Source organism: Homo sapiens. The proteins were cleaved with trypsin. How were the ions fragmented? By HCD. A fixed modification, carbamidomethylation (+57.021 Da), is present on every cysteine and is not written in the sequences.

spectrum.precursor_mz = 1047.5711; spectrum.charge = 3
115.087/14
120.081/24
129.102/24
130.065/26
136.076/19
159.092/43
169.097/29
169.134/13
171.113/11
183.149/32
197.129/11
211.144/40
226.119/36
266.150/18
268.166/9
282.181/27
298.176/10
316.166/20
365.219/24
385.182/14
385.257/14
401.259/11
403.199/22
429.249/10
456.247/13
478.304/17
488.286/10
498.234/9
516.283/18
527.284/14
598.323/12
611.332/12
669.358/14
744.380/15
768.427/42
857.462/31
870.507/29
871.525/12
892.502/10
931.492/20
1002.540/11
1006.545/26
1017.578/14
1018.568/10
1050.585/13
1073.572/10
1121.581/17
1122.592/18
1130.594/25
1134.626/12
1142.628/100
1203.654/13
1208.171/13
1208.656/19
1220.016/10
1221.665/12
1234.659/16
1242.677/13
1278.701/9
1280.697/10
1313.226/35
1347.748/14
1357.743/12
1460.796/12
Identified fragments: 1142.628 y_20(2+); 211.144 b_2; 1313.226 y_23(2+); 183.149 a_2; 857.462 b_8; 282.181 b_3; 1006.545 y_8; 120.081 immonium F; 365.219 PPAV internal; 403.199 PAFS internal; 316.166 PAF internal; 516.283 b_5; 266.150 PPA internal; 1122.592 b_11; 1121.581 y_9; 478.304 PPAVI internal; 1234.659 y_10; 1347.748 y_11; 385.257 y_3; 1208.171 y_21(2+); 1203.654 b_12-H2O; 456.247 LLDN internal; 1221.665 b_12; 298.176 SPL internal; 488.286 a_5; 892.502 y_7; 429.249 b_4; 268.166 PAV internal
Possible peptides:
1) LPAFSPLMPPAVISQMLLLDNPH[Oxidation]KEPIR (prob. 0.60)
2) LPAFSPLMPPAVISQMLLLDNP[Oxidation]HKEPIR (prob. 0.30)
Localization is not certain.
Source protein: ADP-ribosylation factor-binding protein GGA2 (GGA2, Q9UJY4); Residues: 554-581; Precursor neutral mass: 3139.691 Da